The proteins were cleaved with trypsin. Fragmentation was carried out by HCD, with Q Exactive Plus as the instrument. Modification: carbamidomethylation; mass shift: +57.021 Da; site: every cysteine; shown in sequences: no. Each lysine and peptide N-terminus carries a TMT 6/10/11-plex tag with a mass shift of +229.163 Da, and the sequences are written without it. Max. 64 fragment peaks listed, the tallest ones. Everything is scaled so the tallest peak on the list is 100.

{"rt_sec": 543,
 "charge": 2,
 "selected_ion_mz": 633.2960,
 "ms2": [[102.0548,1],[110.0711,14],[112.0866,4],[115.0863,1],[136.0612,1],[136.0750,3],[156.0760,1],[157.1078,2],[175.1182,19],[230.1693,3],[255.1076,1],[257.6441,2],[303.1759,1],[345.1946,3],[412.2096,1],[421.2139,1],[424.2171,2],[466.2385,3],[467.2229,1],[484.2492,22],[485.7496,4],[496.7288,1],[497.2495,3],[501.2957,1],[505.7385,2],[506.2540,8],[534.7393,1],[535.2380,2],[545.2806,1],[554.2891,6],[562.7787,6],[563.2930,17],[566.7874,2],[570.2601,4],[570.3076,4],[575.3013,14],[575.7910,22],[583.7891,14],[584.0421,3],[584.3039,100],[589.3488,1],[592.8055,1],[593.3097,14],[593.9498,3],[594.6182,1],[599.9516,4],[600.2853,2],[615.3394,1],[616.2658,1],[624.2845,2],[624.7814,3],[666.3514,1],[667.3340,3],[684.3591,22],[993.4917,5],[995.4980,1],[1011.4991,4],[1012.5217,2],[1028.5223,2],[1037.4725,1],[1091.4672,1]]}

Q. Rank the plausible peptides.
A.
1. DRGGS(+79.97)PPDR (99%)

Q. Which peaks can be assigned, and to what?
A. immonium R-17 at 112.0866; y1-18 at 157.1078; y1 at 175.1182; whole tag at 230.1693; b1 at 345.1946; y8-98(2+) at 412.2096; y4-18 at 466.2385; y4-17 at 467.2229; y4 at 484.2492; b8-98(2+) at 497.2495; b2 at 501.2957; prec-98(2+) at 584.3039; b4 at 615.3394; prec-18(2+) at 624.2845; prec-17(2+) at 624.7814; b5-98 at 684.3591; b8-98 at 993.4917; b8 at 1091.4672

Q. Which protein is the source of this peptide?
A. Arginine and glutamate-rich protein 1-A (arglu1a, Q6P5L7), residues 52 to 60.

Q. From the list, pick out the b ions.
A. b1, b2, b4 and b8.

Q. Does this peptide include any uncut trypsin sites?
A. Missed cleavage count: 1; located after R2.